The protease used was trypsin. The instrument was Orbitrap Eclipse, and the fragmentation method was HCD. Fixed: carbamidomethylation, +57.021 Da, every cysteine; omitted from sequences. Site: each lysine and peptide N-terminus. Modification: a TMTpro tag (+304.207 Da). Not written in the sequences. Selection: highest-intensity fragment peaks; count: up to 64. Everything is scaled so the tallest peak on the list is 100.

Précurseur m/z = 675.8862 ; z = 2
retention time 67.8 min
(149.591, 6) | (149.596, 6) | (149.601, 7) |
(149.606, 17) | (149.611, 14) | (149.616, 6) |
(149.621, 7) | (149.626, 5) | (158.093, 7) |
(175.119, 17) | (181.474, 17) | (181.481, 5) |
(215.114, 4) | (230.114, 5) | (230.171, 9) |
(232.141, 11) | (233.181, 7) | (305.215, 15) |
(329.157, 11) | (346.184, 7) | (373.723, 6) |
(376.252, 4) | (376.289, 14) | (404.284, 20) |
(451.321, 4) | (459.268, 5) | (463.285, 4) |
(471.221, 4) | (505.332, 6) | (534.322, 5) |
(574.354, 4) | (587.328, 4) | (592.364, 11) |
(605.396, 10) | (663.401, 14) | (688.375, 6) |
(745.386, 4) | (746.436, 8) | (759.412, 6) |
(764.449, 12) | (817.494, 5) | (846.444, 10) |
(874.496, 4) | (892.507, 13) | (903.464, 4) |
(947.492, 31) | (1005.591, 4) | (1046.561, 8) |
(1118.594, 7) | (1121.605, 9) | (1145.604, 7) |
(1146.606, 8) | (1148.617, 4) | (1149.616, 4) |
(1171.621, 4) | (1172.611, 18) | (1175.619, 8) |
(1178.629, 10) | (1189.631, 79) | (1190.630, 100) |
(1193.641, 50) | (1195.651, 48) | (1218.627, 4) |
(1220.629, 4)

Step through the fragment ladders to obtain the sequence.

A neutral mass of 1349.758 Da follows from the precursor at m/z 675.8862 with charge 2+.

y fragments, read from the C-terminus, starting with one water and one proton (19.018):
y1 175.119: +156.101 = R
y2 232.141: +57.022 = G
y3 346.184: +114.043 = N
y4 459.268: +113.084 = L/I
y5 587.328: +128.060 = Q
y6 688.375: +101.047 = T
y7 759.412: +71.037 = A
y8 846.444: +87.032 = S
y9 947.492: +101.048 = T
MH+ minus the last y ion: 403.27 = V with the terminal +304.21

b ions read from the N-terminal end; the starting point is a proton (1.007):
b1 404.284: +403.277 = V with the terminal +304.21
b2 505.332: +101.048 = T
b3 592.364: +87.032 = S
b4 663.401: +71.037 = A
b5 764.449: +101.048 = T
b6 892.507: +128.058 = Q
b7 1005.591: +113.084 = L/I
Last b ion to MH+ minus water: 327.16 = a gap (residues unknown)

The matching sequence is VTSATQLNGR, which has a calculated mass of 1349.759 Da. The steps do not tell L from I, so the letters chosen there are not shown by the ladders.

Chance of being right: 99%
Assigned peaks:
158.093	y1-NH3
175.119	y1
215.114	y2-NH3
232.141	y2
305.215	intact tag
329.157	y3-NH3
346.184	y3
376.289	a1
404.284	b1
459.268	y4
505.332	b2
574.354	b3-H2O
587.328	y5
592.364	b3
663.401	b4
688.375	y6
746.436	b5-H2O
759.412	y7
764.449	b5
846.444	y8
874.496	b6-H2O
892.507	b6
947.492	y9
1005.591	b7